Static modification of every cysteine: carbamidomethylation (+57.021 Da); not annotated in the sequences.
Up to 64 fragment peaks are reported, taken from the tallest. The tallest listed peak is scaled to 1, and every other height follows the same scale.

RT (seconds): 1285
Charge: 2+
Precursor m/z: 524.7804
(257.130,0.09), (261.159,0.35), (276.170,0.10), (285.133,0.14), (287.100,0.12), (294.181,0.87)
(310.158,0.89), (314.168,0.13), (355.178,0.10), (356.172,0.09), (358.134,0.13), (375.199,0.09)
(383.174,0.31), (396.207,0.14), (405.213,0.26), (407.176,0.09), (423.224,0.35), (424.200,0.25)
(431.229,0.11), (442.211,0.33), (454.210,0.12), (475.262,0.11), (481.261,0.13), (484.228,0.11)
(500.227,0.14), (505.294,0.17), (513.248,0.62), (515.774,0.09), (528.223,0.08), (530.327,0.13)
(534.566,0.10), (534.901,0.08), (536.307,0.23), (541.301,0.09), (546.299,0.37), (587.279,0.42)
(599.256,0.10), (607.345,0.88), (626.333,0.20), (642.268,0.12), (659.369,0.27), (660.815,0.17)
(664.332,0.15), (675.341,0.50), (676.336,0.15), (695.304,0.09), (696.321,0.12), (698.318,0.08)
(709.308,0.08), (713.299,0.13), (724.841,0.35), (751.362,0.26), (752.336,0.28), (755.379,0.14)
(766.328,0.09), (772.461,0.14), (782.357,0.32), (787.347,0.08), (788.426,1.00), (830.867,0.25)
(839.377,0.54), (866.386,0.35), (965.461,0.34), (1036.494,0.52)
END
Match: SK(bio)AIEFK
Chance of being right: 90%
Share of listed intensity explained: 29%; Cleavages seen: 5 of 6; Order not shown by the fragments: F6-K7
What each peak is: 276.17 [y2-H2O]; 294.18 [y2]; 314.17 [int(AIE)]; 405.21 [y3-H2O]; 423.22 [y3]; 424.20 [b2-H2O]; 442.21 [b2]; 481.26 [y6++]; 513.25 [b3]; 515.77 [p-H2O++]; 536.31 [y4]; 607.35 [y5]; 626.33 [b4]; 755.38 [b5]

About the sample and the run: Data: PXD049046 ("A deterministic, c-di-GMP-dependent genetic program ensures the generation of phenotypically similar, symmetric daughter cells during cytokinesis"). The biological source of the sample is Myxococcus xanthus. Experimental condition: material: cells; treatment: biotin 100 µM and cephalexin 35 µg/ml; time: 4 h; medium: 1% CTT liquid medium; extract: streptavidin enrichment of biotinylated proteins, on-bead tryptic digest. Enzymatic digestion was performed using trypsin. Instrument used: Orbitrap Exploris 480. Fragmentation used: HCD.